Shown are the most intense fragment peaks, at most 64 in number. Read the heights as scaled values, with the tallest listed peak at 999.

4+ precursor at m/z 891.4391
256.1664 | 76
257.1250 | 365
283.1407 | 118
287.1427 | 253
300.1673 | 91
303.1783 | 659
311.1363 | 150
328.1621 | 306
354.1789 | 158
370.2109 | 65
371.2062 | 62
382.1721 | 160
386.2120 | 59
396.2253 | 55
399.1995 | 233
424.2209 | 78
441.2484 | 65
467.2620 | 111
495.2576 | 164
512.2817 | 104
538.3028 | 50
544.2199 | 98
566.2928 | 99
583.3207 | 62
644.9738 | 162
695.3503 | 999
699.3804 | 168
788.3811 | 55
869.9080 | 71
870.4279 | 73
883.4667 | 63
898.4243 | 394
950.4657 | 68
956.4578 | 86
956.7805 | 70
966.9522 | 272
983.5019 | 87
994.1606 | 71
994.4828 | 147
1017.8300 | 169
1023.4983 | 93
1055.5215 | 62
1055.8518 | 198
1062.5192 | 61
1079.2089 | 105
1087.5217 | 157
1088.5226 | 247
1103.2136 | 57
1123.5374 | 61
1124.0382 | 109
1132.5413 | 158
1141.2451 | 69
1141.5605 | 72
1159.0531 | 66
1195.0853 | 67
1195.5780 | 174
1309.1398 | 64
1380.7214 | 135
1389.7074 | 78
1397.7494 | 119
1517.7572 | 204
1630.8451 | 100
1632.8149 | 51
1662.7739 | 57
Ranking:
1. AANAALALTEGGLAAAEIHGYADTRPVMANTTDAGR and a sodium ion in place of a proton (+21.982 Da), position not fixed by the fragments (about even, 40%)
Precursor neutral mass: 3561.727 Da
Annotated peaks: 303.18 y3; 1132.54 y11; 1389.71 y13; 695.35 y13^2+; 788.38 y15^2+; 869.91 y16^2+; 898.42 y17^2+; 966.95 y18^2+; 644.97 y18^3+; 1023.50 y19^2+; 1123.54 y21^2+; 1159.05 y22^2+; 956.46 y28^3+; 1017.83 y30^3+; 1055.52 y31^3+; 1079.21 y32^3+; 257.13 b3; 328.16 b4; 399.20 b5; 512.28 b6; 583.32 b7; 1062.52 b12; 1517.76 b17; 1630.85 b18; 1087.52 b23^2+; 311.14 b4-17; 382.17 b5-17; 495.26 b6-17; 566.29 b7-17; 300.17 a4; 371.21 a5; 256.17 AAL internal; 370.21 NAAL internal; 1055.85 y31^3+ 13C; 1124.04 y21^2+ 13C

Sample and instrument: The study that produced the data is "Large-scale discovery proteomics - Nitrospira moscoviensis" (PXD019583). Species: Nitrospira moscoviensis. For digestion, trypsin was used. Tandem mass spectra were obtained on Q Exactive.